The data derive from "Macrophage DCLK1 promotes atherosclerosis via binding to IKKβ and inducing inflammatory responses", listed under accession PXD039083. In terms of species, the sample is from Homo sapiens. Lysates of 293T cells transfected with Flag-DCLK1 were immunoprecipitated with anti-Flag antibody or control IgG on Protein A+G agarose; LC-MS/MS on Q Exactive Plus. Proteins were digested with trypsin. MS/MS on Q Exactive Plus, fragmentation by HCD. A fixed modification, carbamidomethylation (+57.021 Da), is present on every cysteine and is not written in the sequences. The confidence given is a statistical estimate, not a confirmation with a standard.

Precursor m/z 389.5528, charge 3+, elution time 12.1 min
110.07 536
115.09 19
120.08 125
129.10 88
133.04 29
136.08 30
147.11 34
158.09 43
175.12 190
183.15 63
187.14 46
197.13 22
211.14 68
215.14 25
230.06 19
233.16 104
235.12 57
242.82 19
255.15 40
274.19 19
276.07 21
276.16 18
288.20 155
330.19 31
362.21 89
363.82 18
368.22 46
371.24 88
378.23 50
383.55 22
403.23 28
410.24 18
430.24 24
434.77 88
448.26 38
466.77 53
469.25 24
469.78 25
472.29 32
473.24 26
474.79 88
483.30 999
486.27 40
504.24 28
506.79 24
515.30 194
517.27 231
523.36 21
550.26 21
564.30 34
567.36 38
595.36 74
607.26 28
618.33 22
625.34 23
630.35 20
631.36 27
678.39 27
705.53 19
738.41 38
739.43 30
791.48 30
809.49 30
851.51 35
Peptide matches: {"HPLIRDM[+15.9949]LR": "99%"}
Mods: oxidation on M7
Elemental formula: C50H87N17O13S
Calculated monoisotopic mass: 1165.6390 Da
Precursor error: -2.1 ppm
Precursor neutral mass: 1165.637 Da
Fragment assignments: 483.30 y8-CH4SO++, 110.07 immonium H, 515.30 y8++, 175.12 y1, 288.20 y2, 434.77 y7-CH4SO++, 371.24 y3-CH4SO, 595.36 int. PLIRD, 235.12 b2, 466.77 y7++, 378.23 y6-CH4SO++, 368.22 precursor-CH4SO+++, 158.09 y1-NH3, 486.27 y4-CH4SO, 330.19 b3-H2O, 506.79 y8-NH3++, 383.55 precursor-H2O+++, 550.26 y4, 410.24 y6++